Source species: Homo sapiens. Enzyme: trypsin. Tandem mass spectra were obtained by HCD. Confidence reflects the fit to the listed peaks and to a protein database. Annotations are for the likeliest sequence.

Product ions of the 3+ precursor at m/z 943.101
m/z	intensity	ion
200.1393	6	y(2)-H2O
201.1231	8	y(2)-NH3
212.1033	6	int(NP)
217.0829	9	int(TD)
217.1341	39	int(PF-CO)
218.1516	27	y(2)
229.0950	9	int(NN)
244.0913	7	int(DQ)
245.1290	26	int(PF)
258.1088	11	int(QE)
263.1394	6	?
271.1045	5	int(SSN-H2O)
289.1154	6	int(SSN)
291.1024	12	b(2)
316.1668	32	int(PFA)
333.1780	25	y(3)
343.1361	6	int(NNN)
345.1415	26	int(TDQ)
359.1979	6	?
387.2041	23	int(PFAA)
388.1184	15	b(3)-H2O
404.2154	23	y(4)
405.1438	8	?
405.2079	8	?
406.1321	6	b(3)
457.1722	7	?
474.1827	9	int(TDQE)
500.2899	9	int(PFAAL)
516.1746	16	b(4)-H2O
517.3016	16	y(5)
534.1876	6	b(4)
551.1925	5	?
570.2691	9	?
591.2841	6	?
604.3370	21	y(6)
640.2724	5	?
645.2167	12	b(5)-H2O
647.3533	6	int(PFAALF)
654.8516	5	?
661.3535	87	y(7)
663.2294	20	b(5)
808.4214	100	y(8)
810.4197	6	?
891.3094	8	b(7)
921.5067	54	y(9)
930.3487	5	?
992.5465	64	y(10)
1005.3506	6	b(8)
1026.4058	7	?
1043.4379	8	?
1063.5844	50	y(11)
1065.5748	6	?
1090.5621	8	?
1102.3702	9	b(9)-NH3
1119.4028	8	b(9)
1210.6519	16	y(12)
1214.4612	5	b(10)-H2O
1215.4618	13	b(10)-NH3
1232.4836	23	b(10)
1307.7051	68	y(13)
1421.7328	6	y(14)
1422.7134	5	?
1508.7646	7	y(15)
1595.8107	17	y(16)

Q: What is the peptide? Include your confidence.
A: (+42.01)-M(+15.99)TDQENNNNISSNPFAALFGSLADAK [0.99]

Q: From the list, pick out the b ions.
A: b2, b3, b4, b5, b7, b8, b9 and b10.

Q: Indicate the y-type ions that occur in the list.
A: y2, y3, y4, y5, y6, y7, y8, y9, y10, y11, y12, y13, y14, y15 and y16.